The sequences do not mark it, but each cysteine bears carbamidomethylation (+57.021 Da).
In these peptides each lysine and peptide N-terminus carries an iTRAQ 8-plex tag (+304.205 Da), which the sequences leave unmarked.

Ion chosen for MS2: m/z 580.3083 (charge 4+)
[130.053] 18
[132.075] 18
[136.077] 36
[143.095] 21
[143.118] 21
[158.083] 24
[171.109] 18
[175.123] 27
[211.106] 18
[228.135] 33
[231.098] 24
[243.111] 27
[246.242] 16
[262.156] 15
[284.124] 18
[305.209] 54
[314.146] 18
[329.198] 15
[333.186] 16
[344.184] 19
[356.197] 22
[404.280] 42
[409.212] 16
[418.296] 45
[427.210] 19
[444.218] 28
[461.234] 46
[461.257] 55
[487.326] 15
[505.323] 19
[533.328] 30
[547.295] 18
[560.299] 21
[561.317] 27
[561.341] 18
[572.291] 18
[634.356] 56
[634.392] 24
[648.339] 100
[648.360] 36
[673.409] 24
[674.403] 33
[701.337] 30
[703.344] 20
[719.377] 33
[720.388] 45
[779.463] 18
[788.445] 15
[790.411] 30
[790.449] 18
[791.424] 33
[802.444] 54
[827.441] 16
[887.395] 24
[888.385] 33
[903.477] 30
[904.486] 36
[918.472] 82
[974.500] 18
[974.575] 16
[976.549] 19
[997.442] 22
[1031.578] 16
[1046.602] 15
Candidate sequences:
1) VTEATITGLIQGEEYSFR (90%)
Modifications: only the fixed ones
Formula: C96[13C]7H164N25[15N]O34
Calculated mass: 2317.2108 Da
Mass error: -2.9 ppm
Measured neutral mass: 2317.204 Da
Residues the ladder does not order: E3-Q11, G12-E13, S16-R18
Annotation:
  409.212 y3
  572.291 y4
  701.337 y5
  887.395 y7
  404.280 b1
  505.323 b2
  997.442 y8-H2O
  487.326 b2-H2O
  788.445 b5-H2O
  136.077 Y immonium

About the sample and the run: The sample under study is from Felis catus. Sample details: time: 7 days post-infection. Cleavage enzyme: trypsin. Instrument for these spectra: TripleTOF 5600.